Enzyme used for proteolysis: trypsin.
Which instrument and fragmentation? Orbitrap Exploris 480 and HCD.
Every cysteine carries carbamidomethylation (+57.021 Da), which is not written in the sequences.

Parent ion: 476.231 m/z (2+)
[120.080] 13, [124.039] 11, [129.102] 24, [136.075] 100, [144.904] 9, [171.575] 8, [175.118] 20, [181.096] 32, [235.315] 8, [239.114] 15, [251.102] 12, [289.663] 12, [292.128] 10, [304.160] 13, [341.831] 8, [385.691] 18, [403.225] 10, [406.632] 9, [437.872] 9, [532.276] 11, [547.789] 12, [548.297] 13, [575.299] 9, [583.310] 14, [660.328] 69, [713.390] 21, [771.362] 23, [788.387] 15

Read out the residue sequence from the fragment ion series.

Charge 2+ and m/z 476.231 put the neutral mass of the precursor at 950.447 Da.

Series: y; read from: C-terminus; start: water plus a proton (19.018):
y1 175.118: +156.100 = R
y2 304.160: +129.042 = E
y3 403.225: +99.065 = V
y4 532.276: +129.051 = E
y5 660.328: +128.052 = Q
y6 788.387: +128.059 = Q
How far from the last y ion to MH+? 163.07 = Y

The matching sequence is YQQEVER, which has a calculated mass of 950.446 Da.

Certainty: 99%
Peak annotations:
- Imm-Y, 136.075
- y1, 175.118
- b2, 292.128
- y2, 304.160
- y6-H2O^2, 385.691
- y3, 403.225
- y4, 532.276
- y5, 660.328
- y6-NH3, 771.362
- y6, 788.387